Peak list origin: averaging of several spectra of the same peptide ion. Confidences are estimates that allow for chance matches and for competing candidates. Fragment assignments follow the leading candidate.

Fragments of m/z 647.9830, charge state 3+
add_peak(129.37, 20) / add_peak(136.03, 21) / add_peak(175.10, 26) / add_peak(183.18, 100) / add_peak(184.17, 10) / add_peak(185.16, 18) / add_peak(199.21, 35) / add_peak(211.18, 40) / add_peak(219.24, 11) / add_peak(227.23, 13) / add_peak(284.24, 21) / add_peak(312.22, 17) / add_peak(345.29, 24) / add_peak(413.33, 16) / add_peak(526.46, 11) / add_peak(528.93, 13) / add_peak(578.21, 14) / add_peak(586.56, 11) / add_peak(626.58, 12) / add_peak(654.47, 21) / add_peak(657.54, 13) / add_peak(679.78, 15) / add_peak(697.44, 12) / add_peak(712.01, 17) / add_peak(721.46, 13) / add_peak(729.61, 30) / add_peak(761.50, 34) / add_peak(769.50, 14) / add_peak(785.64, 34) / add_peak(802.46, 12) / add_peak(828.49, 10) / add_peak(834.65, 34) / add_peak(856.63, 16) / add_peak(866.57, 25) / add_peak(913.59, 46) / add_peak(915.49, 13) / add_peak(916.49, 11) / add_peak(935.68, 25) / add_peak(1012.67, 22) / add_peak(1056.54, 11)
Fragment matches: 175.10 = y1, 183.18 = a2, 211.18 = b2, 312.22 = y2, 413.33 = y3, 526.46 = y4, 578.21 = y15(3+) or b11-18(2+), 626.58 = y10(2+), 654.47 = y5, 712.01 = y12(2+), 761.50 = y13(2+), 769.50 = y6, 866.57 = y15(2+), 916.49 = y7
Matches:
#1 PLPIVGNM(ox)GMM(ox)DQLTHR, 50%
#2 PLPIVGNMGM(ox)M(ox)DQLTHR, 40%
#3 PLPIVGNM(ox)GM(ox)MDQLTHR, 10%
The fragments leave the site open.

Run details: The sample material stems from Zea mays. Fragmentation used: HCD. The fragment scans are low resolution (about ±0.5 m/z).